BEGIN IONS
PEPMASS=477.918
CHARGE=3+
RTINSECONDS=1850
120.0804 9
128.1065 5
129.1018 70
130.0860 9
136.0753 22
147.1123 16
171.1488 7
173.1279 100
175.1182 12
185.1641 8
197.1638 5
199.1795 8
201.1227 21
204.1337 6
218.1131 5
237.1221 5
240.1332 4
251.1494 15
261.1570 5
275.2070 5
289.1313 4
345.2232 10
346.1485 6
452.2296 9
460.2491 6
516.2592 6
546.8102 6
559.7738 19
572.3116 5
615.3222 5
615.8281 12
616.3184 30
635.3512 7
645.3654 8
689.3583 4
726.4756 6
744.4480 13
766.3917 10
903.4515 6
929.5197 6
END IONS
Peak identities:
y1-H2O 129.1018
y1-NH3 130.0860
y1 147.1123
a2 173.1279
b2 201.1227
y2 275.2070
int. C[Carbamidomethyl]K 289.1313
y7++ 452.2296
y9++ 516.2592
y10++ 559.7738
y11++ 616.3184
y5 635.3512
y6 766.3917
y7 903.4515
Best hit: SILSGAHMSIC[Carbamidomethyl]KK
Confidence: 99%
Other contenders: none
Modified residues: carbamidomethylation on C11
Elemental formula: C60H106N18O18S2
Monoisotopic mass: 1430.7374 Da
Matched intensity: 61%
Protein: Methylmalonyl-CoA mutase family protein (Ferpe_1615, H9UDT1)
Residues: 62-74
Species: Fervidobacterium pennivorans

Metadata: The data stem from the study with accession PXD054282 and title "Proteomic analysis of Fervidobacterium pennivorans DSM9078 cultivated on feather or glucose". The sample was obtained from Fervidobacterium pennivorans DSM 9078. Recorded for this sample: strain: DSM 9078; genome: CP003260. The digest was prepared with trypsin. Tandem mass spectra were obtained on Orbitrap Exploris 480.